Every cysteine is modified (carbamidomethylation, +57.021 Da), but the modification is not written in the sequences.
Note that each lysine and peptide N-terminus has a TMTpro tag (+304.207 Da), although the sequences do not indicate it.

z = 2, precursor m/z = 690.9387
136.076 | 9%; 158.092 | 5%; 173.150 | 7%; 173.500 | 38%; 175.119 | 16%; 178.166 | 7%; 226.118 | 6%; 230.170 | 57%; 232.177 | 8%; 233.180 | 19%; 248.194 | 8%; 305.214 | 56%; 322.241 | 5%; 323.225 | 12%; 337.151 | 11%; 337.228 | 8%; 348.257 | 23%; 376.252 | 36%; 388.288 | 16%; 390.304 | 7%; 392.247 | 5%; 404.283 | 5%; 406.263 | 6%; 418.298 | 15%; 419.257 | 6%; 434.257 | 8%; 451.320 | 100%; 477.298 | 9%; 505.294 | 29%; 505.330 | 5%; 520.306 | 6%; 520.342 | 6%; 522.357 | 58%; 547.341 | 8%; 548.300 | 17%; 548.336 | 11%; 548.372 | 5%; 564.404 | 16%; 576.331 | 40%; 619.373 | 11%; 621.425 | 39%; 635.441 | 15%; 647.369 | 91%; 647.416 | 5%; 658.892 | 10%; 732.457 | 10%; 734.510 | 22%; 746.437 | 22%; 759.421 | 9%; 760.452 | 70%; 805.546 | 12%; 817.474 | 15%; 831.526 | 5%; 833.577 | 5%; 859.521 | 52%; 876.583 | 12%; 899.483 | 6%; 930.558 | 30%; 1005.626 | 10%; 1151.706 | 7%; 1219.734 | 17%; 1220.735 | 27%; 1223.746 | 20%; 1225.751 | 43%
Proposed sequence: AEAALVAK (prob. 99%)
Formula: C50[13C]14H111N11[15N]4O17
Calculated mass: 1379.8633 Da
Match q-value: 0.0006
Protein match: Similar to CLIP-170-related protein (Predicted) (Clip3, A6J9W1)
Position in protein: 249-256
Neutral mass: 1379.863 Da
Order not shown by the fragments: none
Peak assignments: 305.214 (intact tag); 348.257 (a1); 376.252 (b1); 451.320 (y1); 477.298 (a2); 505.294 (b2); 505.330 (y2-NH3); 522.357 (y2); 548.336 (a3); 576.331 (b3); 619.373 (a4); 621.425 (y3); 647.369 (b4); 732.457 (a5); 734.510 (y4); 760.452 (b5); 805.546 (y5); 831.526 (a6); 859.521 (b6); 876.583 (y6); 930.558 (b7); 1005.626 (y7)

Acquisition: The biological material was derived from Rattus norvegicus. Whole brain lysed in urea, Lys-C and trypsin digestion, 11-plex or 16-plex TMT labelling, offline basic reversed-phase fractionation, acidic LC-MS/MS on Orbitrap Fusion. Sample details: material: whole brain. Peptides were produced with trypsin as the protease. Instrument: Orbitrap Fusion, HCD.